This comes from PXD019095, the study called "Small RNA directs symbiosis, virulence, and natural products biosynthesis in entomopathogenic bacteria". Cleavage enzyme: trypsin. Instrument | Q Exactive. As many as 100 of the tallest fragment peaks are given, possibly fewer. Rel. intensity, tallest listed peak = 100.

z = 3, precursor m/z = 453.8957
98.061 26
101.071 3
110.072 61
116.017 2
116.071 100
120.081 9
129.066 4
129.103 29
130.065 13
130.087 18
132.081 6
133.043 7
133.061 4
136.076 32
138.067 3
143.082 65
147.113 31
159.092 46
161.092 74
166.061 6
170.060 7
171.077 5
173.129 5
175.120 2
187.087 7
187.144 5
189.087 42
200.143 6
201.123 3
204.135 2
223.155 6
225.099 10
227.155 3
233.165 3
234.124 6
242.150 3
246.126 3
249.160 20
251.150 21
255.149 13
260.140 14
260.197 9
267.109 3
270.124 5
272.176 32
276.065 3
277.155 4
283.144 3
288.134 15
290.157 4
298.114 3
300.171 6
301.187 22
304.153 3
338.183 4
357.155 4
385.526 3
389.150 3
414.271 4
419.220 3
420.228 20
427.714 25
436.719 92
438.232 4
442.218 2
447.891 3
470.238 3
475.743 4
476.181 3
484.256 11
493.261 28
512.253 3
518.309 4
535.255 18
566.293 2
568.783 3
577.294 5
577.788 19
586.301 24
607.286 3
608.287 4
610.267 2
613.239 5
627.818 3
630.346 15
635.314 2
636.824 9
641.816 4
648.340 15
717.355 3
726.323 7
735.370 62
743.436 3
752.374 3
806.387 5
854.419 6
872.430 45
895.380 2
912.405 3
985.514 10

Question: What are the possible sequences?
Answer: STWLHSLDC(cam)LK - almost certain, 99%

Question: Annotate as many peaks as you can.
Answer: y1 = 147.113 | y2 = 260.197 | y3 = 420.228 | y4 = 535.255 | y5 = 648.340 | y6 = 735.370 | y7 = 872.430 | y7++ = 436.719 | y8 = 985.514 | y8++ = 493.261 | y9++ = 586.301 | y10++ = 636.824 | b2 = 189.087 | b10++ = 607.286 | y1-H2O = 129.103 | y1-NH3 = 130.087 | y6-H2O = 717.355 | y7-H2O = 854.419 | y7-H2O++ = 427.714 | y8-H2O++ = 484.256 | y9-H2O++ = 577.294 | y9-NH3++ = 577.788 | y10-H2O++ = 627.818 | b2-H2O = 171.077 | b3-H2O = 357.155 | b4-H2O = 470.238 | b5-H2O++ = 304.153 | a2 = 161.092 | p-H2O+++ = 447.891 | int. SL-CO = 173.129 | int. SL = 201.123 | int. LH-CO = 223.155 | int. HS = 225.099 | int. LH = 251.150 | int. TW-CO = 260.140 | int. TW-H2O = 270.124 | int. WL-CO = 272.176 | int. DC(cam) = 276.065 | int. TW = 288.134 | int. WL = 300.171 | int. LHS = 338.183 | int. LDC(cam) = 389.150 | int. SLDC(cam) = 476.181 | imm H = 110.072 | imm C(cam) = 133.043 | imm W = 159.092

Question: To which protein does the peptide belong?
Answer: NADPH:quinone reductase (GPY51_22880, A0A6L9JQG5), residues 220 to 230.